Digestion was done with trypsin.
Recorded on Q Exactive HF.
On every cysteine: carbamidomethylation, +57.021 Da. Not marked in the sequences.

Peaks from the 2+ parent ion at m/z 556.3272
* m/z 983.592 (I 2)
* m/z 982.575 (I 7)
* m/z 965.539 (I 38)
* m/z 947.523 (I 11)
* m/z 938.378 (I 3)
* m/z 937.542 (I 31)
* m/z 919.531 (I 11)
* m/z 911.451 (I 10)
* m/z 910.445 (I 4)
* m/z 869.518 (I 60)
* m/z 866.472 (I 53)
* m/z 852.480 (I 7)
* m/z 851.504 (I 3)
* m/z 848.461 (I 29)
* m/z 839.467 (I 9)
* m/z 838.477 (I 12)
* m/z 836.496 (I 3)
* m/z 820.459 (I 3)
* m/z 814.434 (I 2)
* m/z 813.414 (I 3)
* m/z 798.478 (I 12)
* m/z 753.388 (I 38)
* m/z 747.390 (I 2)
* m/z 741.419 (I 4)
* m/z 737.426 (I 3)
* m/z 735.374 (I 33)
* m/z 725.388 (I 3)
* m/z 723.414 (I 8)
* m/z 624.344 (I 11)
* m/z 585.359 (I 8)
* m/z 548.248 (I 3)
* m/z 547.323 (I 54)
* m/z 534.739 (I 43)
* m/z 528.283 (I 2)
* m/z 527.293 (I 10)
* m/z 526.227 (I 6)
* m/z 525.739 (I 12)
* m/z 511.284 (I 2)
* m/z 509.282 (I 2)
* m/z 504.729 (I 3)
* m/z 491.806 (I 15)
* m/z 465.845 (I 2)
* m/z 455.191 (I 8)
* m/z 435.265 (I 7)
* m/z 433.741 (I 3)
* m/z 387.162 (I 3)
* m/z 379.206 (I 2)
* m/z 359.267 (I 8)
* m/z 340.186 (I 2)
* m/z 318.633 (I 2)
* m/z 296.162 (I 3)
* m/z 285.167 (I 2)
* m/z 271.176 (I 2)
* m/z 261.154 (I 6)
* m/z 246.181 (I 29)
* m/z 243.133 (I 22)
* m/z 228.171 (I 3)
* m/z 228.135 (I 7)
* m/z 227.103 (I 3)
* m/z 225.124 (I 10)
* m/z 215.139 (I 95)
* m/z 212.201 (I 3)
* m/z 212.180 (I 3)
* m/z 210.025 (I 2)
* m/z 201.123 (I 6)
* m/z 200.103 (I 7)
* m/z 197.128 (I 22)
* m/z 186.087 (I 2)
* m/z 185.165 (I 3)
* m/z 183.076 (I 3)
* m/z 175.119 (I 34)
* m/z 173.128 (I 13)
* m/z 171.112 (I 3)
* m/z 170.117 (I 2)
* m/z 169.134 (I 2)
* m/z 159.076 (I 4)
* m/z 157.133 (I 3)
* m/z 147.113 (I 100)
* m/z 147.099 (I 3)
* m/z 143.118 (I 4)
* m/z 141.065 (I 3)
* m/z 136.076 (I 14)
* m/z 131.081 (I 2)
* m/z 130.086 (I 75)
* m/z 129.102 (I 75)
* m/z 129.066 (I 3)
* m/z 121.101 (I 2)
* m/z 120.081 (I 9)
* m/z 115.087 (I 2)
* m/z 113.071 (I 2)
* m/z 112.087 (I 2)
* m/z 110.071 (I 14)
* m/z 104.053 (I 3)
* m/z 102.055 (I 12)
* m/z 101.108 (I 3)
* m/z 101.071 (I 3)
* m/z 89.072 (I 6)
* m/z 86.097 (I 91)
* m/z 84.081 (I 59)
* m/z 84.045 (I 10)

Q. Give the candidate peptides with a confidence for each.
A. ELAGRPELVK [0.99]

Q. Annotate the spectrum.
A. [(84.045, "E-H2O immonium"), (84.081, "K-NH3 immonium"), (86.097, "L/I immonium"), (101.071, "internal-AG-CO"), (101.108, "K immonium"), (102.055, "a1"), (112.087, "R-NH3 immonium"), (129.066, "internal-AG"), (129.102, "y1-H2O"), (130.086, "y1-NH3"), (147.113, "y1"), (215.139, "a2"), (225.124, "b2-H2O"), (227.103, "internal-PE"), (228.171, "y2-H2O"), (243.133, "b2"), (246.181, "y2"), (285.167, "internal-AGR"), (296.162, "b3-H2O"), (340.186, "internal-PEL"), (359.267, "y3"), (433.741, "b8²⁺"), (435.265, "y8²⁺"), (491.806, "y9²⁺"), (509.282, "b5-H2O"), (527.293, "b5"), (547.323, "parent-H2O²⁺"), (585.359, "y5"), (624.344, "b6"), (725.388, "a7"), (735.374, "b7-H2O"), (753.388, "b7"), (798.478, "y7"), (838.477, "a8"), (848.461, "b8-H2O"), (851.504, "y8-H2O"), (866.472, "b8"), (869.518, "y8"), (937.542, "a9"), (947.523, "b9-H2O"), (965.539, "b9")]

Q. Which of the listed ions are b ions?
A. b2, b5, b6, b7, b8 and b9.

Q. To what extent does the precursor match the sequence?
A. The computed m/z is 556.3271; the error is therefore +0.1 ppm.

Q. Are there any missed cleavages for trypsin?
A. No, none.